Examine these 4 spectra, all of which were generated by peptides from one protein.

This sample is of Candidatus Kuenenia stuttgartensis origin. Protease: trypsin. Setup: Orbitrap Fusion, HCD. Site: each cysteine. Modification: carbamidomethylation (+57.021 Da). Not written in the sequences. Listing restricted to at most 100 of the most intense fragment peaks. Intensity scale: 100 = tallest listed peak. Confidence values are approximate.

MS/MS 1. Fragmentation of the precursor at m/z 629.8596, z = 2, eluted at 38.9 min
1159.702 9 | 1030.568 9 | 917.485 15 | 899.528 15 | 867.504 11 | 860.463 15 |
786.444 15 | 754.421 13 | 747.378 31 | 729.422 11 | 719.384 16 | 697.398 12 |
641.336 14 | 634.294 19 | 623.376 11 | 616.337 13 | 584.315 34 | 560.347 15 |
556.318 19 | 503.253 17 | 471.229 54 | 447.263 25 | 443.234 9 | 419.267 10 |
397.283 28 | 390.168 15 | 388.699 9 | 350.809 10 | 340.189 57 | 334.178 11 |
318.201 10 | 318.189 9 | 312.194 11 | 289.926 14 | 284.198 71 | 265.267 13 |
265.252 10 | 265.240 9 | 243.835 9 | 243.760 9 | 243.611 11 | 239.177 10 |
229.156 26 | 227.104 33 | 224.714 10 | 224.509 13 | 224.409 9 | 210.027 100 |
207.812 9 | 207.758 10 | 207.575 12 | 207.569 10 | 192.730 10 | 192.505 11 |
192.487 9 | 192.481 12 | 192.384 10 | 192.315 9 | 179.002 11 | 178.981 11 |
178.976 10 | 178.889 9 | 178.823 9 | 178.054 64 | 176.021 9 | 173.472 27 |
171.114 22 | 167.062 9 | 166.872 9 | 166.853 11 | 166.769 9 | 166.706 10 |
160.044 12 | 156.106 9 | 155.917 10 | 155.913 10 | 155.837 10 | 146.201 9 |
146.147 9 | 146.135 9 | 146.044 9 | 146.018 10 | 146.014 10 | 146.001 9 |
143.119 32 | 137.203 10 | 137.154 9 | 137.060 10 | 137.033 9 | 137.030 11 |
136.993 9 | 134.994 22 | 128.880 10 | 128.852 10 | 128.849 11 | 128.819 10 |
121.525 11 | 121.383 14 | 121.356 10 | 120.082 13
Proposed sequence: GIIIYPEIMLP
How sure: confident, 99%
Identified fragments: 143.119 -> a2; 171.114 -> b2; 229.156 -> y2; 284.198 -> b3; 397.283 -> b4; 560.347 -> b5; 584.315 -> y5-H2O; 786.444 -> b7; 899.528 -> b8; 1030.568 -> b9

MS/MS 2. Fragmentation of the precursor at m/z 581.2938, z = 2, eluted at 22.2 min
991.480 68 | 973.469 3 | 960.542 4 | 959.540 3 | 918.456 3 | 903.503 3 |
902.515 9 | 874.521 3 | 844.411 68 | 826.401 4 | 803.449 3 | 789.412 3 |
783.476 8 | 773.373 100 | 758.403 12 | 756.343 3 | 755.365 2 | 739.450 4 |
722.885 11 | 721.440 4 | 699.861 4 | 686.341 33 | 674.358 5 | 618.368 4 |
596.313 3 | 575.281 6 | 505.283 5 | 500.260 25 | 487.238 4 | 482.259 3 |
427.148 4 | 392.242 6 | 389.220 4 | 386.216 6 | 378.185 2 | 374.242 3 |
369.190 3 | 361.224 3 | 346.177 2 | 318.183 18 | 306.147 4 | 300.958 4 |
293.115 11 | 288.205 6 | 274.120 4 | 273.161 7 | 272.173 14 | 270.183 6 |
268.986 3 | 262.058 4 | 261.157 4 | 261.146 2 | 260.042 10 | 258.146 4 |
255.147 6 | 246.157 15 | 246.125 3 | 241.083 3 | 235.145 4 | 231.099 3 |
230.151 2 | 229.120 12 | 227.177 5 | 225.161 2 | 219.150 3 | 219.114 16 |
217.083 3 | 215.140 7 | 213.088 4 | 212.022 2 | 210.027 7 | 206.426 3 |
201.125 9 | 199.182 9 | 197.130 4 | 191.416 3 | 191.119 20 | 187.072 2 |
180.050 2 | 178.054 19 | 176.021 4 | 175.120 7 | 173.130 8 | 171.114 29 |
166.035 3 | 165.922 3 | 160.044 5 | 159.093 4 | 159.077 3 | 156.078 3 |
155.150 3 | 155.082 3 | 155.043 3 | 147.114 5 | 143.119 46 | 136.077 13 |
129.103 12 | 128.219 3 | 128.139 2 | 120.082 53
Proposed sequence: AVFASWNNPR
How sure: confident, 99%
Identified fragments: 120.082 -> Imm-F; 143.119 -> a2; 159.077 -> int. AS; 159.093 -> Imm-W; 171.114 -> b2; 175.120 -> y1; 191.119 -> int. FA-CO; 219.114 -> int. FA; 246.125 -> int. SW-CO; 255.147 -> y2-NH3; 272.173 -> y2; 274.120 -> int. SW; 306.147 -> int. FAS; 318.183 -> b3; 361.224 -> a4; 369.190 -> y3-NH3; 378.185 -> y6-H2O^2; 386.216 -> y3; 389.220 -> b4; 487.238 -> y8-H2O^2; 500.260 -> y4; 686.341 -> y5; 755.365 -> y6-H2O; 756.343 -> y6-NH3; 773.373 -> y6; 826.401 -> y7-H2O; 844.411 -> y7; 973.469 -> y8-H2O; 991.480 -> y8

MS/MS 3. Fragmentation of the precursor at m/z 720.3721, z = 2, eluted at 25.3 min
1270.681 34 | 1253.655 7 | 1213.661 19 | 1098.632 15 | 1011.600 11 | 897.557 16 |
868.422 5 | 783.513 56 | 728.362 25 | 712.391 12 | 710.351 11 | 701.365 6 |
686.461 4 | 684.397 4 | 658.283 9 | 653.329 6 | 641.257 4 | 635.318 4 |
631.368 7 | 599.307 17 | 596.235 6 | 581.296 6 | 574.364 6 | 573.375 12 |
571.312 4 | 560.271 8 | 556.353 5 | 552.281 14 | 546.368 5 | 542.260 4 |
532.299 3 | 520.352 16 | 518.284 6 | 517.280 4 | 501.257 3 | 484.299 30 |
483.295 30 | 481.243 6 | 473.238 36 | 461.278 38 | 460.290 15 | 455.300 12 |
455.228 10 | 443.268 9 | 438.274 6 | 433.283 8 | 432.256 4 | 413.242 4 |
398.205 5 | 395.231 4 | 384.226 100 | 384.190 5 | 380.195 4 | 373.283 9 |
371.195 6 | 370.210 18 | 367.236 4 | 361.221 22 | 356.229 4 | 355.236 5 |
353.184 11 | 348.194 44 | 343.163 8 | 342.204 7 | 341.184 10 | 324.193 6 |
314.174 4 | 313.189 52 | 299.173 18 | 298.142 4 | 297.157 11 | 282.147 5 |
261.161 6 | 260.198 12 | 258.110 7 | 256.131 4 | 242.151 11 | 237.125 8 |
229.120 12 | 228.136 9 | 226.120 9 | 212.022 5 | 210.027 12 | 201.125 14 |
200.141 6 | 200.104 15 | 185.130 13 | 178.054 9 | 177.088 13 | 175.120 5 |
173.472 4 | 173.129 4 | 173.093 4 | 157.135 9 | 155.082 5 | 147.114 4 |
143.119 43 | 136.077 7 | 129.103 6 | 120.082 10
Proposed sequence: EVIAEGLPASPGAATG
How sure: confident, 99%
Identified fragments: 177.088 -> y2; 201.125 -> a2; 229.120 -> b2; 324.193 -> b3-H2O; 342.204 -> b3; 395.231 -> b4-H2O; 413.242 -> b4; 455.228 -> y6-H2O; 473.238 -> y6; 542.260 -> y7-H2O; 560.271 -> y7; 571.312 -> a6; 581.296 -> b6-H2O; 599.307 -> b6; 684.397 -> a7; 710.351 -> y9-H2O; 712.391 -> b7; 728.362 -> y9

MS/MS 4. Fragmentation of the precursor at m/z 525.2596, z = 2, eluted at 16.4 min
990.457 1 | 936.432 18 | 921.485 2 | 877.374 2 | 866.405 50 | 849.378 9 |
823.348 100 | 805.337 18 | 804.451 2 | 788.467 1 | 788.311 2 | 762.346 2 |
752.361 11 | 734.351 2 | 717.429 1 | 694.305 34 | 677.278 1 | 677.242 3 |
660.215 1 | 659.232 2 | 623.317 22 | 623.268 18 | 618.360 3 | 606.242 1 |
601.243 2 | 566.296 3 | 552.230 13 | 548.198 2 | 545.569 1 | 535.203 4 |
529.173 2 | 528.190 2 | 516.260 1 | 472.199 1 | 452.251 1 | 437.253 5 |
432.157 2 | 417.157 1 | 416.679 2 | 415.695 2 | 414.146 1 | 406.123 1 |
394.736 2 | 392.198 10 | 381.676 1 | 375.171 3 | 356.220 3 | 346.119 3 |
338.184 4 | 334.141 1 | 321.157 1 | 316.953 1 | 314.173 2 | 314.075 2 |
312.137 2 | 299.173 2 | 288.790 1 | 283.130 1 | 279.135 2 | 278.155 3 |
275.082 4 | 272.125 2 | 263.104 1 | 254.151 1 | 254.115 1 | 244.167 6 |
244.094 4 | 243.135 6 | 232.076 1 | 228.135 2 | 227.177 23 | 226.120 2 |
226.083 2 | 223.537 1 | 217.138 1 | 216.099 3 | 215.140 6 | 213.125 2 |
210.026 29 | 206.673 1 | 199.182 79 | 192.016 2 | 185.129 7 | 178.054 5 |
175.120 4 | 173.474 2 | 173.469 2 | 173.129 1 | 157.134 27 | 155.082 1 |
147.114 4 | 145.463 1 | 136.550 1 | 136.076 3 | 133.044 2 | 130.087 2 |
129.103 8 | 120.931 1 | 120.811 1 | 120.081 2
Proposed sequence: IIEAACNMK
How sure: confident, 99%
Identified fragments: 129.103 -> y1-H2O; 130.087 -> y1-NH3; 133.044 -> Imm-C(cam); 147.114 -> y1; 199.182 -> a2; 215.140 -> int. IE-CO; 227.177 -> b2; 232.076 -> int. AC; 243.135 -> int. IE; 254.115 -> int. EAA-H2O; 272.125 -> int. EAA; 275.082 -> int. CN; 278.155 -> y2; 312.137 -> y5^2; 314.173 -> int. IEA; 346.119 -> int. ACN; 356.220 -> b3; 375.171 -> y3-NH3; 392.198 -> y3; 406.123 -> int. CNM; 417.157 -> int. AACN; 432.157 -> int. EAAC; 516.260 -> parent-H2O^2; 535.203 -> y4-NH3; 552.230 -> y4; 606.242 -> y5-NH3; 623.268 -> y5; 677.278 -> y6-NH3; 694.305 -> y6; 805.337 -> y7-H2O; 823.348 -> y7; 936.432 -> y8

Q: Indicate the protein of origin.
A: Pyruvate, phosphate dikinase (ppsA, Q1Q177, Kuenenia stuttgartiensis).

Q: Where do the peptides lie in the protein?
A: AVFASWNNPR (214-223), EVIAEGLPASPGAATG (392-407), IIEAACNMK (727-735), GIIIYPEIMLP (738-748).

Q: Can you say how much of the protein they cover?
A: In residues: 46 of 922, or 5%.